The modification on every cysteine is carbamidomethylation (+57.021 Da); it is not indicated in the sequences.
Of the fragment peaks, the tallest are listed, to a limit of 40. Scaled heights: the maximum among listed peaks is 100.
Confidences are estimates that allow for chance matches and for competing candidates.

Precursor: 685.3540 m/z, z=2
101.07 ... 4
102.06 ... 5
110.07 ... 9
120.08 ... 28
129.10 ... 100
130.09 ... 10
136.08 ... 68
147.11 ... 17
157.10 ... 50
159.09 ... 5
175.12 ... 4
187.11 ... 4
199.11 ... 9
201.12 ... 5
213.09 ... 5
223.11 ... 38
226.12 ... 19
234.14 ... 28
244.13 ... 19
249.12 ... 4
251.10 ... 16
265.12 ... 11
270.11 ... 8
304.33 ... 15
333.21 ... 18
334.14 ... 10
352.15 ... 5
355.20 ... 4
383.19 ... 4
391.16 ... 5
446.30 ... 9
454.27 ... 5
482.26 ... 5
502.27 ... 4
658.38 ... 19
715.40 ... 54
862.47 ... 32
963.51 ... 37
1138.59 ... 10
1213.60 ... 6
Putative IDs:
1. GVSYTFGPDIVSK, 0.99
Precursor mass error: +0.7 ppm; Explained intensity: 88%; Backbone bonds with an ion: 10 of 12; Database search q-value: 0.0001; Measured neutral mass: 1368.693 Da
Interpreted peaks: 147.11 [y1], 234.14 [y2], 333.21 [y3], 446.30 [y4], 658.38 [y6], 715.40 [y7], 862.47 [y8], 963.51 [y9], 482.26 [y9^2], 1213.60 [y11], 157.10 [b2], 244.13 [b3], 130.09 [y1-NH3], 226.12 [b3-H2O], 129.10 [a2], 187.11 [int. VS], 213.09 [int. PD], 223.11 [int. SY-CO], 249.12 [int. TF], 251.10 [int. SY], 265.12 [int. YT], 270.11 [int. GPD], 334.14 [int. SYT-H2O], 352.15 [int. SYT], 383.19 [int. GPDI], 120.08 [imm F], 136.08 [imm Y]

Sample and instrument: The protease used was trypsin. These spectra were measured on Q Exactive.